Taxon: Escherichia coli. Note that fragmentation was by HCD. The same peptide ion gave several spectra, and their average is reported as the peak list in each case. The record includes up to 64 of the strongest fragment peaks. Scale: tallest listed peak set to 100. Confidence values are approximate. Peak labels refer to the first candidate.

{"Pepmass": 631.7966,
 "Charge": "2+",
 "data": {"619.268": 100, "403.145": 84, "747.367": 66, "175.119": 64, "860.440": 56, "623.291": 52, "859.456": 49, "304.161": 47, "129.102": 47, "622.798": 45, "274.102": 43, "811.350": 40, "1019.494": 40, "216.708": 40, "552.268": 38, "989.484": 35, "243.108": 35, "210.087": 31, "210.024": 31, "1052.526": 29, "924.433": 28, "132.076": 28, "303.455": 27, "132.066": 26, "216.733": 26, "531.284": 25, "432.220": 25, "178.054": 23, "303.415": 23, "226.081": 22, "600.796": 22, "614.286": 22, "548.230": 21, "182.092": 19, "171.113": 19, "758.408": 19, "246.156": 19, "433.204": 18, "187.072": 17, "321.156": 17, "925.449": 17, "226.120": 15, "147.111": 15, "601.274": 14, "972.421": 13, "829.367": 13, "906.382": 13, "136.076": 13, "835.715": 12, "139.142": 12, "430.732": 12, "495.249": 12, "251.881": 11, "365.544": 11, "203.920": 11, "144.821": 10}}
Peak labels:
- 132.066: a1
- 175.119: y1
- 187.072: AD internal
- 274.102: b2
- 304.161: y2
- 403.145: b3
- 430.732: y7 2+
- 433.204: y3
- 495.249: y8 2+
- 548.230: y4
- 552.268: y9 2+
- 619.268: y5
- 622.798: p-H2O 2+
- 623.291: p-NH3 2+
- 747.367: y6
- 860.440: y7
- 989.484: y8
Shortlist:
1) (cm)-TNELKADEER (prob. 99%)
PTMs: carboxymethylation on the N-terminus
Elemental formula: C50H83N15O23
Intensity explained: 45%
Species: Escherichia coli
Order not shown by the fragments: none